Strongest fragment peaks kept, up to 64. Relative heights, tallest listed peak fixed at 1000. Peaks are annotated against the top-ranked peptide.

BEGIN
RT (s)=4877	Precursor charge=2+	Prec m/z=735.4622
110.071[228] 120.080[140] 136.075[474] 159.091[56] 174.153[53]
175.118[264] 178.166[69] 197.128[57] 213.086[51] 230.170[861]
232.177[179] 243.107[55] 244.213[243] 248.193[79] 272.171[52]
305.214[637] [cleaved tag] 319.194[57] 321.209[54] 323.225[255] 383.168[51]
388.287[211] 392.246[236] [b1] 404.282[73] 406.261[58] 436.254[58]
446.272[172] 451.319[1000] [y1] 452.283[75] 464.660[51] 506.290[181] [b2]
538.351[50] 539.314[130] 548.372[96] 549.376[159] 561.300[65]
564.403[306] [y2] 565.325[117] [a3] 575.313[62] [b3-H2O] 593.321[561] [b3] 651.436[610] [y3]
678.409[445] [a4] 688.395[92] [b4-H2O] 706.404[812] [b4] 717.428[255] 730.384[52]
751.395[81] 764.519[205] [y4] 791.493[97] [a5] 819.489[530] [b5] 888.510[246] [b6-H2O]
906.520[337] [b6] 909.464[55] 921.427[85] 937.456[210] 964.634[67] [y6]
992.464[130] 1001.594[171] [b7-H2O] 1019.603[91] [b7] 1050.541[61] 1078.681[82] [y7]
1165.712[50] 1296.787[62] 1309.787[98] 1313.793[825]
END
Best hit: (tmtpro)-SNSLISIK(tmtpro)
Posterior probability: 99%
Competing matches: none
PTMs: a TMTpro tag on the N-terminus and a TMTpro tag on K8 | Error: -0.8 ppm | Cleavages seen: 7 of 7 | Source protein: U5 small nuclear ribonucleoprotein 200 kDa helicase (Snrnp200, Q6P4T2) | Position in protein: 2073-2080 | Species: Mus musculus | Precursor neutral mass: 1468.910 Da | Residues the ladder does not order: none
Likely co-fragmented peptide: (tmtpro)-FSPDGELYASGSEDGTLR/3 at m/z 735.69, with 175.118 y1, 446.272 y4, 539.314 b2, 561.300 y5, 751.395 b4, 921.427 y9, 937.456 b6, 992.464 y10, 1050.541 b7

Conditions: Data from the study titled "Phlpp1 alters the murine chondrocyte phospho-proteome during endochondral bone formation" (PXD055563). Taxonomy: Mus musculus. Recorded for this sample: material: chondrocytes; extract: total protein (unenriched); fraction: 05. enzyme=trypsin. Spectra were acquired on Orbitrap Fusion Lumos.